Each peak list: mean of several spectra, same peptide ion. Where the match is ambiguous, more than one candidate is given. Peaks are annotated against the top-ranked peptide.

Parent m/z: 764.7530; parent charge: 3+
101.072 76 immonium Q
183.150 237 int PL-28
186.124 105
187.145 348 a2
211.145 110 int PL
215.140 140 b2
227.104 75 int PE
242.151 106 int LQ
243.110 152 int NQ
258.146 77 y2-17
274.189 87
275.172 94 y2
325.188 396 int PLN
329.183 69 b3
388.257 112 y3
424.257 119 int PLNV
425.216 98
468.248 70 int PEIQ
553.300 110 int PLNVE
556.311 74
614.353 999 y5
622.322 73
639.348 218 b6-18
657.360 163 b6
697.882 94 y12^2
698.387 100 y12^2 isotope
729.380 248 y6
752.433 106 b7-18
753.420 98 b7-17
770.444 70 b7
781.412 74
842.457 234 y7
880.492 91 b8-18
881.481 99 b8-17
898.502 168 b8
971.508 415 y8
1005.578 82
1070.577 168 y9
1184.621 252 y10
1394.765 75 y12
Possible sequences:
1. TINQSLLQPLNVEIDPEIQK | 0.99
PTMs: none | Formula: C101H170N26O34 | Monoisotopic mass: 2291.2373 Da | Intensity explained: 91% | Bonds covered: 13 of 19 | Protein match: Keratin, type II cytoskeletal 1 (KRT1, P04264) | Protein's organism: Homo sapiens

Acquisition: Organism: Homo sapiens. Spectra were acquired by HCD fragmentation.